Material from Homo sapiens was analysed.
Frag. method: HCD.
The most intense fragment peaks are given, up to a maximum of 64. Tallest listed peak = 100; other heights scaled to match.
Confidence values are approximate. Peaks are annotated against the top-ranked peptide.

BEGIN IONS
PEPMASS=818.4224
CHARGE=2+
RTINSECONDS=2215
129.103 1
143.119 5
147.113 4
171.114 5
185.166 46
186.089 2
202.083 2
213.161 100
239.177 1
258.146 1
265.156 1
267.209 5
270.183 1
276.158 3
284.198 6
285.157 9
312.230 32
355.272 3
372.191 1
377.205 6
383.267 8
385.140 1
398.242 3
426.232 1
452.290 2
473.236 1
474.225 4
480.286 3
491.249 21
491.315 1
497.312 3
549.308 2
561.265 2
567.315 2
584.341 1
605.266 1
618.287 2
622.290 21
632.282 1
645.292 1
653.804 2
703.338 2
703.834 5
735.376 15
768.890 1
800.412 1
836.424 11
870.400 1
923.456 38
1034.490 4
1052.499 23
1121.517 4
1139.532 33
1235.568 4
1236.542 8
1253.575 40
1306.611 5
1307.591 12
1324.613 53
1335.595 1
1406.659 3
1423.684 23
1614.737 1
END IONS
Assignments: y1-H2O (129.103), int. VA-CO (143.119), y1 (147.113), int. VA (171.114), a2 (185.166), int. AN (186.089), int. NS (202.083), b2 (213.161), y2-H2O (258.146), y2 (276.158), int. LVA (284.198), int. VAN (285.157), b3 (312.230), a4 (355.272), int. VANS (372.191), y3 (377.205), b4 (383.267), int. LVAN (398.242), y4-H2O (473.236), y4-NH3 (474.225), b5-NH3 (480.286), y4 (491.249), b5 (497.312), y10-H2O++ (561.265), b6-NH3 (567.315), b6 (584.341), y5-NH3 (605.266), y11-H2O++ (618.287), y5 (622.290), y12-H2O++ (653.804), y13-H2O++ (703.338), y13-NH3++ (703.834), y6 (735.376), y14++ (768.890), y7 (836.424), y8 (923.456), y9-H2O (1034.490), y9 (1052.499), y10-H2O (1121.517), y10 (1139.532), y11-H2O (1235.568), y11-NH3 (1236.542), y11 (1253.575), y12-H2O (1306.611), y12-NH3 (1307.591), y12 (1324.613), y13-NH3 (1406.659), y13 (1423.684)
Suggested sequence: VLVANSESTLMNTEK, 99%
Intensity explained: 96%
Protein: Mitofusin-1 (MFN1, Q8IWA4)
Protein's organism: Homo sapiens
Observed mass: 1634.830 Da
Order taken from the database: none